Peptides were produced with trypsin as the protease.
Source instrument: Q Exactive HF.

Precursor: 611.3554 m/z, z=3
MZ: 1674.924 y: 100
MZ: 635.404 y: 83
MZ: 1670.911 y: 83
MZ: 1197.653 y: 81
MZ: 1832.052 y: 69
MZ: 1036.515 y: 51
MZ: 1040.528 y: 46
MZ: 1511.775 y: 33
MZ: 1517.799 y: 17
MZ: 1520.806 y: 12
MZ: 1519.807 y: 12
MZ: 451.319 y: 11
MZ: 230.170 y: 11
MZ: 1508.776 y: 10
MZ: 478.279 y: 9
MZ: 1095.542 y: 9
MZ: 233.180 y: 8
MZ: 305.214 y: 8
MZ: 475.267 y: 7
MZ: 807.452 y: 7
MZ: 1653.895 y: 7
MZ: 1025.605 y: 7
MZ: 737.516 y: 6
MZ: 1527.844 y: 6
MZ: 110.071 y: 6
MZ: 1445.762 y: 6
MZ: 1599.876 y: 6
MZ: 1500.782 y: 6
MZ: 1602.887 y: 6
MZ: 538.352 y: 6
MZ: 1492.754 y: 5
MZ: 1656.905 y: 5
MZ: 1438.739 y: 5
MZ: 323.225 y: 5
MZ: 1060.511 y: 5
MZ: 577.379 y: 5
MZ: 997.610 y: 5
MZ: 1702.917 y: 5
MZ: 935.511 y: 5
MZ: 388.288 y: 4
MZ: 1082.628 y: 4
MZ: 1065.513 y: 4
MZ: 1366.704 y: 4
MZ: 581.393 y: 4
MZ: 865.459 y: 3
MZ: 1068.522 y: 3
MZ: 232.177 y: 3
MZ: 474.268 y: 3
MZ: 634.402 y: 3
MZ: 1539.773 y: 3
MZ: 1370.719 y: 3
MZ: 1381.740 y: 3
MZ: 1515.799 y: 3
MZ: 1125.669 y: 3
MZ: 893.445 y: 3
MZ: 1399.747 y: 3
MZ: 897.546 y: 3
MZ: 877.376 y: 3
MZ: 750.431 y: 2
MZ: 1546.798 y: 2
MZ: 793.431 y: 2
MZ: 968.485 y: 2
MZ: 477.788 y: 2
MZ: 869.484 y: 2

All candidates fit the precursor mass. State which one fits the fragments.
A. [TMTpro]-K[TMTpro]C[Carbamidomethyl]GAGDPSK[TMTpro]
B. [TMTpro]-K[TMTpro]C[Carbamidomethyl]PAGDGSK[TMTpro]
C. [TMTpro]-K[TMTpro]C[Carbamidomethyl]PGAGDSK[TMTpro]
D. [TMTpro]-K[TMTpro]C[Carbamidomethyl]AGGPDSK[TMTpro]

A: [TMTpro]-K[TMTpro]C[Carbamidomethyl]GAGDPSK[TMTpro]. Count the b and y ions that match: 14 for A, 7 for B, 7 for C and 11 for D.

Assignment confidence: 0.99
Interpreted peaks: y1 451.32, y2 538.35, y3 635.40, y4 750.43, y5 807.45, y7 935.51, y8 1095.54, b1 737.52, b2 897.55, b3(2+) 477.79, b4 1025.61, b5 1082.63, b6 1197.65, b8 1381.74, a4 997.61, prec 1832.05, whole tag 305.21